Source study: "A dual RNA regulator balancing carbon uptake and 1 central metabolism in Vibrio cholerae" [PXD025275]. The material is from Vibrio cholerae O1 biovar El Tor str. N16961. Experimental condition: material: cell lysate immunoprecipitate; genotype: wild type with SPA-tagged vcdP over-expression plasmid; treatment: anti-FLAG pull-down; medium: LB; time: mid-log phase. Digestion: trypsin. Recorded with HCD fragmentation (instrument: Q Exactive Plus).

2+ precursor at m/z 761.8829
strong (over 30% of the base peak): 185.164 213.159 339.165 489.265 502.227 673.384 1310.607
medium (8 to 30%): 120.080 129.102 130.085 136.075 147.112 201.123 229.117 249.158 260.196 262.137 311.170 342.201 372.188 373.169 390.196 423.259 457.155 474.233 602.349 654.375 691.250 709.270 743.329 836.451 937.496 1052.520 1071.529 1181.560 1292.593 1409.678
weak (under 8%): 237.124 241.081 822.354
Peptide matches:
#1 IVEEDTYAIVQDK	confident, 99%
Modifications: none | Elemental formula: C67H107N15O25 | Theoretical neutral mass: 1521.7563 Da | Error: -3.3 ppm | Share of listed intensity explained: 63% | Backbone bonds with an ion: 12 of 12 | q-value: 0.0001 | Protein match: tRNA-cytidine(32) 2-sulfurtransferase (ttcA, Q9KS29) | Species: Vibrio cholerae
Peak identities:
- y(1)-H2O, 129.10
- y(1)-NH3, 130.09
- imm(Y), 136.08
- y(1), 147.11
- a(2), 185.16
- internal VE-CO, 201.12
- b(2), 213.16
- internal VE, 229.12
- y(2), 262.14
- b(3), 342.20
- y(3)-H2O, 372.19
- y(3)-NH3, 373.17
- y(3), 390.20
- y(4), 489.27
- y(5), 602.35
- y(6), 673.38
- y(7), 836.45
- y(8), 937.50
- y(9), 1052.52
- y(10), 1181.56
- y(11)-H2O, 1292.59
- y(11), 1310.61
- y(12), 1409.68